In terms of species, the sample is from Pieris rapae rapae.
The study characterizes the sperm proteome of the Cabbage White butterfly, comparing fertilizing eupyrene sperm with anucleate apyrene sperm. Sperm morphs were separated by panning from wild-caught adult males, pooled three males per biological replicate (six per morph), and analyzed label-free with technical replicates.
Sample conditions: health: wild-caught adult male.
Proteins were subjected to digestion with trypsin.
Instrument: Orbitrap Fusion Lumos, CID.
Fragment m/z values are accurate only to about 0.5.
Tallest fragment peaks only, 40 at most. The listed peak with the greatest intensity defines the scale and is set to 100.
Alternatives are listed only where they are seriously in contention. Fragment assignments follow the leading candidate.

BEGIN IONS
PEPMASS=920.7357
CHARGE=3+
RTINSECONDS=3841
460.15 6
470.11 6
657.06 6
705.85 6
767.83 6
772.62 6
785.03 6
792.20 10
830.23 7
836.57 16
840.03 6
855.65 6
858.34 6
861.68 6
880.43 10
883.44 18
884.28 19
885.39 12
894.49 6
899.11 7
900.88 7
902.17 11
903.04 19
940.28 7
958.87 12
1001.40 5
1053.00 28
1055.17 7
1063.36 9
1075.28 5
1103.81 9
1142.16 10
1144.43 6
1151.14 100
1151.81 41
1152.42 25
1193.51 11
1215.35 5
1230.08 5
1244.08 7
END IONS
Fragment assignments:
- y12^2, 772.62
- y13^2 +Q, 836.57
- y16^2 +SSA, 958.87
- y18^2 +GM, 1053.00
- y20^2 +PV, 1151.14
- y20^3, 767.83
- y22^2 +GE, 1244.08
- b5, 460.15
- b17^2, 840.03
- y20-H2O^2, 1142.16
ID: ASDGEPVGMSSAQKFEGEDLEYEER [0.90]
Modifications: none
Calculated monoisotopic mass: 2759.1868 Da
Precursor error: -0.6 ppm
Share of listed intensity explained: 40%
Cleavages seen: 7 of 24
Order taken from the database: A1-D3, G4-E5, P6-V7, G8-M9, S10-A12, K14-G17, E18-R25